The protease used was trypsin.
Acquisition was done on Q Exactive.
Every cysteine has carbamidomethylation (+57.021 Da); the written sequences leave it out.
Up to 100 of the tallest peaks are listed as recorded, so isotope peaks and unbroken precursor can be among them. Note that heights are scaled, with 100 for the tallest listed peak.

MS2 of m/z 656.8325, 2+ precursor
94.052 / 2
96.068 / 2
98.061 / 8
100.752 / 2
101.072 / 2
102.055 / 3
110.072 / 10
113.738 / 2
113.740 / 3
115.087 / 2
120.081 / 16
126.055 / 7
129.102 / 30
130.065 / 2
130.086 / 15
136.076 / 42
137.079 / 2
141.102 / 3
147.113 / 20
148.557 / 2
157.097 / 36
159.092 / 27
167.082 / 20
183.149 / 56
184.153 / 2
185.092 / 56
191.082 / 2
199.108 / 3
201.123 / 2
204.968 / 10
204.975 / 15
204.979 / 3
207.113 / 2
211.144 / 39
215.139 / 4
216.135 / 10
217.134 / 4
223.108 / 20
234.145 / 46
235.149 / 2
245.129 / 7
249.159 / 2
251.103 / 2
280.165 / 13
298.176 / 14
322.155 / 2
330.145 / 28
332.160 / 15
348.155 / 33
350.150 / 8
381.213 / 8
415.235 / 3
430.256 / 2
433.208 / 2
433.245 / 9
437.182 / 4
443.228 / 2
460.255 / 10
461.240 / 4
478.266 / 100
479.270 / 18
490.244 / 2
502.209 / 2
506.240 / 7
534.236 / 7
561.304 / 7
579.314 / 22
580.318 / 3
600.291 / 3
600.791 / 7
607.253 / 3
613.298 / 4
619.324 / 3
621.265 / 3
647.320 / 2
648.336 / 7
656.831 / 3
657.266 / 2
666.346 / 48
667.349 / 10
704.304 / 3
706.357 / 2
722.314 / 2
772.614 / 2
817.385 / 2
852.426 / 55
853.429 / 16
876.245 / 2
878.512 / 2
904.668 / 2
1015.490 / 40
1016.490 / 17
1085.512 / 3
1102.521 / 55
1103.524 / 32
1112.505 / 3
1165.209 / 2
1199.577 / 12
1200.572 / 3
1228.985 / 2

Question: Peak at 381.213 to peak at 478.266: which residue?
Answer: Taking the difference yields 97.053, in agreement with proline (P), residue mass 97.053.

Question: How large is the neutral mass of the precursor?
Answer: 1311.650 Da, the result of (m/z minus 1.00728) times 2.

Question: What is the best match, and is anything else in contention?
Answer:
* LPSYWSTPFSK - 0.99

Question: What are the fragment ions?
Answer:
  120.08 immonium F
  129.10 y1-H2O
  130.09 y1-NH3
  136.08 immonium Y
  137.08 immonium Y isotope
  147.11 y1
  157.10 internal PS-CO
  159.09 immonium W
  167.08 internal PS-H2O
  183.15 a2
  184.15 a2 isotope
  185.09 internal PS
  199.11 internal TP
  211.14 b2
  216.14 y2-H2O
  217.13 internal PF-CO
  223.11 internal SY-CO
  234.15 y2
  235.15 y2 isotope
  245.13 internal PF
  251.10 internal SY
  280.17 b3-H2O
  298.18 b3
  322.16 internal YW-CO
  330.15 internal PSY-H2O
  332.16 internal PFS
  348.16 internal PSY
  350.15 internal YW
  381.21 y3
  433.21 internal STPF
  433.25 a4
  437.18 internal SYW
  443.23 b4-H2O
  460.26 y4-H2O
  461.24 b4
  478.27 y4
  479.27 y4 isotope
  534.24 internal PSYW
  561.30 y5-H2O
  579.31 y5
  580.32 y5 isotope
  600.29 y10++
  619.32 a5
  621.27 internal PSYWS
  647.32 b5
  648.34 y6-H2O
  656.83 precursor++
  666.35 y6
  667.35 y6 isotope
  722.31 internal PSYWST
  817.39 b7-H2O
  852.43 y7
  853.43 y7 isotope
  1015.49 y8
  1016.49 y8 isotope
  1102.52 y9
  1103.52 y9 isotope
  1199.58 y10
  1200.57 y10 isotope

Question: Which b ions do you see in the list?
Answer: b2, b3, b4 and b5.

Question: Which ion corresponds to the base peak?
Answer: What appears at m/z 478.266 is y4, namely the last 4 residues (PFSK), charge 1+.